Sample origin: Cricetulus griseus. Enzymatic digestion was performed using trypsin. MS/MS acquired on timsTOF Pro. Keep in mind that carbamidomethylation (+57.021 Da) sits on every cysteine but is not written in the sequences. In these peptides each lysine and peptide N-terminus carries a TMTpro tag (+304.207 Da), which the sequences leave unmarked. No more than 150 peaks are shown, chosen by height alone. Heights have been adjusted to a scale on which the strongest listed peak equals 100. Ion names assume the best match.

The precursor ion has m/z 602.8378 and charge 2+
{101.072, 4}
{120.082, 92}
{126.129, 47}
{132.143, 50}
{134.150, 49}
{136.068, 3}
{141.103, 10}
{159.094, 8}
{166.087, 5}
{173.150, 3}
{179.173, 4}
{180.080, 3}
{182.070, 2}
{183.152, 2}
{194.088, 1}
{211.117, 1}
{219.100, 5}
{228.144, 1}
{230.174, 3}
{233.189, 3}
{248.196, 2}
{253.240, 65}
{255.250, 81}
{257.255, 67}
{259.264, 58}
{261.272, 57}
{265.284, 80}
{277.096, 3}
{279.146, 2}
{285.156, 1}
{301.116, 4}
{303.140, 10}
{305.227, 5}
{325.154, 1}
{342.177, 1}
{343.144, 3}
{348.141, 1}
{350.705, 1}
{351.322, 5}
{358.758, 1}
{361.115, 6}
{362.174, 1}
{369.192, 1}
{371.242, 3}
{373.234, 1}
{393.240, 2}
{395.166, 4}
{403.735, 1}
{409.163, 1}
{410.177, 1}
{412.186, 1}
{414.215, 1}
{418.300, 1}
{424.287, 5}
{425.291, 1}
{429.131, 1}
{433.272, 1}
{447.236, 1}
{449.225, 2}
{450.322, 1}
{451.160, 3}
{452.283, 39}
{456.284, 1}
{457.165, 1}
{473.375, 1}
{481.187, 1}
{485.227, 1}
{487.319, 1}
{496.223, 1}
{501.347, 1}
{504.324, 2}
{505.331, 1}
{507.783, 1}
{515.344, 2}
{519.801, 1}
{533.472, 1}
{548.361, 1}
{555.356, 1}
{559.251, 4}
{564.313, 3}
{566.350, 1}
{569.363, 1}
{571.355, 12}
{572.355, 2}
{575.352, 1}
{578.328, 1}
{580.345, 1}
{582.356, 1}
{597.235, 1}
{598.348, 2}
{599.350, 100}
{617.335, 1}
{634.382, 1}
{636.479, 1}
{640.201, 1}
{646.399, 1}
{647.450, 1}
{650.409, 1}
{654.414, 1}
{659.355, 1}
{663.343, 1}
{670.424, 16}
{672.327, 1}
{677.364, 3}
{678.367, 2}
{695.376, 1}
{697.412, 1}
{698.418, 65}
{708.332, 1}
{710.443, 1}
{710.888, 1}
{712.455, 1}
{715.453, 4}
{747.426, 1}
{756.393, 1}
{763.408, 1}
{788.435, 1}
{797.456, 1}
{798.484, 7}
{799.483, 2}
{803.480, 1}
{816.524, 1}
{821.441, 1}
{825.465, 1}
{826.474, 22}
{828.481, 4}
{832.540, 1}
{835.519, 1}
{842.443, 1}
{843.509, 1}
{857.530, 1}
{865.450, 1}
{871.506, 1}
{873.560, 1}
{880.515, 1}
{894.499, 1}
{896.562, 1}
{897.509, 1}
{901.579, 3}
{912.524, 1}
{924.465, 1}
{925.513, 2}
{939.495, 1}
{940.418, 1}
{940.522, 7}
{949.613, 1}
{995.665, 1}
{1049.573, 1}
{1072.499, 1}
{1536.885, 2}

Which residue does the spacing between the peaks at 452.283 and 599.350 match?
Gap of 147.067 observed, consistent with residue mass 147.068 for phenylalanine (F).

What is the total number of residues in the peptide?
It has 7 residues.

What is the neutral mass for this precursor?
Take the m/z, subtract 1.00728, multiply what remains by 2, and you get 1203.661 Da.

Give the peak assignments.
* 599.350 = b2
* 120.082 = imm. F
* 698.418 = b3
* 132.143 = tag reporter
* 134.150 = tag reporter
* 126.129 = tag reporter
* 452.283 = b1
* 826.474 = b4
* 670.424 = a3
* 571.355 = a2
* 940.522 = b5
* 798.484 = a4
* 424.287 = a1
* 166.087 = y1
* 101.072 = imm. Q
* 799.483 = a4 isotope
* 572.355 = a2 isotope
* 912.524 = a5
* 425.291 = a1 isotope
* 362.174 = y3-NH3
* 342.177 = int VQN

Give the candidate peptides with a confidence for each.
FFVQNVF - 0.95